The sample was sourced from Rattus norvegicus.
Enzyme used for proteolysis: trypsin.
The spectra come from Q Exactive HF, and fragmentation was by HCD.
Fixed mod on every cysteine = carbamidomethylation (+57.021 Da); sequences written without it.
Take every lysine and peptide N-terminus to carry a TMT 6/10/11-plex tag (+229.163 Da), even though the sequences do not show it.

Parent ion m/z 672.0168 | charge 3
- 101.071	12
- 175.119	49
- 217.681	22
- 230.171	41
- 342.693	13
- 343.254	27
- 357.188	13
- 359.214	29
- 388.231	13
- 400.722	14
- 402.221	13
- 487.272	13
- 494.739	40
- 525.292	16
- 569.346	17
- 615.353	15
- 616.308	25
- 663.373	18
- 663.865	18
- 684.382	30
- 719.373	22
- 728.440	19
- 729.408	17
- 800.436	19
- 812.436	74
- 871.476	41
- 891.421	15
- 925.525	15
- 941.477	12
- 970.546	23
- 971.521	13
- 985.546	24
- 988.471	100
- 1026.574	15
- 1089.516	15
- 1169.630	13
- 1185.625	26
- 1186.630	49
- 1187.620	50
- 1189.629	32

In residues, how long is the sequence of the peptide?
Residues: 16.

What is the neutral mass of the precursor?
2013.029 Da. Working: subtract the proton mass 1.00728 from the m/z, then multiply by 3.

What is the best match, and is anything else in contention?
LPEDQLTPGDGHHVNR
Conf.: 0.99
Other possibilities: nothing close

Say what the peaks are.
* 101.07 = imm Q
* 175.12 = y1
* 230.17 = tag ion
* 343.25 = b1
* 388.23 = y3
* 494.74 = y9 2+
* 525.29 = y4
* 569.35 = b3
* 684.38 = b4
* 719.37 = y6
* 812.44 = b5
* 891.42 = y8
* 925.53 = b6
* 988.47 = y9
* 1026.57 = b7
* 1089.52 = y10
Looks chimeric with: EQEIAAVQAR, 2+, precursor 672.38. Ions: b2 487.27, y7 728.44, b5 800.44, b6 871.48, b7 970.55, y9 985.55, b9 1169.63